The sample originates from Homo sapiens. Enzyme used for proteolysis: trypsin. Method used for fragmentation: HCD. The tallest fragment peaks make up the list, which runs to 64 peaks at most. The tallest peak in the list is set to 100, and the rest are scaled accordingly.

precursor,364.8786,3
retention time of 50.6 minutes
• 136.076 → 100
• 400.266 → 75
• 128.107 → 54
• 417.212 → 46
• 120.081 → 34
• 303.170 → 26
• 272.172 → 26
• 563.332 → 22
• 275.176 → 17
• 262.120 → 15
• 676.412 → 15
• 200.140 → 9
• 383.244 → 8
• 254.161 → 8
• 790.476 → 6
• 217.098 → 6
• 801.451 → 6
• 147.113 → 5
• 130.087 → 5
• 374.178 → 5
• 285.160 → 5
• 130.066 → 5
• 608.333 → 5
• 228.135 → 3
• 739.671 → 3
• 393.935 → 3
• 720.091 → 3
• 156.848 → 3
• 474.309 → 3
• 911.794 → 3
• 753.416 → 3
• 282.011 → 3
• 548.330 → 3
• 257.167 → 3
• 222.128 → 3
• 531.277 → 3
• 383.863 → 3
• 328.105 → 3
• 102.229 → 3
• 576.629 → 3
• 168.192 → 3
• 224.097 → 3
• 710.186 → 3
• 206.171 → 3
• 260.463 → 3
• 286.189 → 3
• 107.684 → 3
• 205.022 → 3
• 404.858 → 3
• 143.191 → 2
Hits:
#1 (ac)-IFNLYPRK (prob. 0.98)
Mods: acetylation on the N-terminus | Elemental formula: C53H81N13O12 | Calculated monoisotopic mass: 1091.6128 Da | Error: +1.1 ppm
Assignments: 120.081 (imm F); 128.107 (a1+); 130.087 (y1-NH3+); 136.076 (imm Y); 147.113 (y1+); 200.140 (internal NL-CO); 228.135 (internal NL); 254.161 (internal PR); 262.120 (internal FN); 275.176 (a2+); 285.160 (b2-H2O+); 286.189 (y2-NH3+); 303.170 (b2+); 383.244 (y3-NH3+); 400.266 (y3+); 417.212 (b3+); 563.332 (y4+); 676.412 (y5+)